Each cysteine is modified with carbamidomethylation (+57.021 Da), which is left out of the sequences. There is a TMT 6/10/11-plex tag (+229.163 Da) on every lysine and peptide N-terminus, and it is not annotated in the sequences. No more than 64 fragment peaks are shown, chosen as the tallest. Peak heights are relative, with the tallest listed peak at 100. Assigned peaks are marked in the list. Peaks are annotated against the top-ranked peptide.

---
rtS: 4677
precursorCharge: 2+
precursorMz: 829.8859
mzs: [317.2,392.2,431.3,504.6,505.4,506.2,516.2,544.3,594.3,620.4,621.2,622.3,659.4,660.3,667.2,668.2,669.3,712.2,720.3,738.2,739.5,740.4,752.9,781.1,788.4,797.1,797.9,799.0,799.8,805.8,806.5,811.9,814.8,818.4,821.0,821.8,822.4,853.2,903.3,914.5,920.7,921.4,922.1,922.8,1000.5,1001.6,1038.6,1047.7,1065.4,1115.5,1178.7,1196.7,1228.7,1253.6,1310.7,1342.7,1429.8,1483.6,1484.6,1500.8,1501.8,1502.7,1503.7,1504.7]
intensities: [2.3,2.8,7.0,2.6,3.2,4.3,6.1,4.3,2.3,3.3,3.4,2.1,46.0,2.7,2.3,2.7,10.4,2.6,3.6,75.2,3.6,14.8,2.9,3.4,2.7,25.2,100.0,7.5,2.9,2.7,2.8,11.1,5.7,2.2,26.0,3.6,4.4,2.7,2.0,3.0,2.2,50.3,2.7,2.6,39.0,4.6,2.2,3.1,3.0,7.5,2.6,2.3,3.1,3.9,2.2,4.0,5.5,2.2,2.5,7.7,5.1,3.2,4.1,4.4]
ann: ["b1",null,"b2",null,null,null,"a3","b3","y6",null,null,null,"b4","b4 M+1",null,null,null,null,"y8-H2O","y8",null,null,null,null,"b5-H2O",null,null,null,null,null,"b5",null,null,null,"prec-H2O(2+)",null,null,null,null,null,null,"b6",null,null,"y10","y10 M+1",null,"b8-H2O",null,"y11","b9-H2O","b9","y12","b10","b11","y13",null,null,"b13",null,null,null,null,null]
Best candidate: SNIDFDGSMGGSSR
How sure: 99%
Modified residues: only the fixed ones; Elemental formula: C64[13C]4H108N19[15N]O26S; Precursor error: +0.2 ppm; Matched intensity: 52%; Bond coverage: 11 of 13; Protein: Saposin B-type domain-containing protein (PAPYR_13540, A0ABQ8UH61); Organism: Paratrimastix pyriformis; Neutral mass: 1657.757 Da; Residues whose order the peaks leave open: G7-S8

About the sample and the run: Source species: Paratrimastix pyriformis. Experimental condition: material: cells; tmt channels: differential centrifugation subcellular fractions (LOPIT). The proteins underwent trypsin digestion. The mass spectrometer used was Orbitrap Fusion, with CID as the fragmentation method. Fragments were measured at unit resolution, so match them within 0.5 m/z.